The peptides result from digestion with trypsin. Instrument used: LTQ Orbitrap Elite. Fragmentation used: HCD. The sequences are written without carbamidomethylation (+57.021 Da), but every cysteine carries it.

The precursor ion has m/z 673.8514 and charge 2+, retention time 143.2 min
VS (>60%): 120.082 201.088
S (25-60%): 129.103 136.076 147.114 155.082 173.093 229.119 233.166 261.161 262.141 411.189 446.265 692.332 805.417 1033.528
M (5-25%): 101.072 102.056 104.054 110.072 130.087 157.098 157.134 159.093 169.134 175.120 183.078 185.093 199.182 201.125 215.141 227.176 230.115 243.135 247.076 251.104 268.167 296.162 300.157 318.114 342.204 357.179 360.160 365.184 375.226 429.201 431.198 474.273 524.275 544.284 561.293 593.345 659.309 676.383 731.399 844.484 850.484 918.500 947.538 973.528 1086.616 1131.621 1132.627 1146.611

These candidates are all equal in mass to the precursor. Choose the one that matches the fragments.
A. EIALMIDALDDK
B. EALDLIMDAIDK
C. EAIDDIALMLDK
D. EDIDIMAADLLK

Option B.

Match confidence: almost certain, 99%
Peak labels:
201.088	b2
692.332	y6
173.093	a2
805.417	y7
411.189	b4-H2O
262.141	y2
229.119	int LD
129.103	y1-H2O
147.114	y1
1033.528	y9
446.265	y4
201.125	int LD-CO
183.078	b2-H2O
318.114	int MDA
561.293	y5
375.226	y3
296.162	b3-H2O
918.500	y8
102.056	a1
342.204	int LDL
431.198	int IMDA
130.087	y1-NH3
429.201	b4
300.157	int ALD
199.182	int LI-CO
227.176	int LI
1146.611	y10
360.160	int IMD
247.076	int MD
104.054	imm(M)
524.275	b5-H2O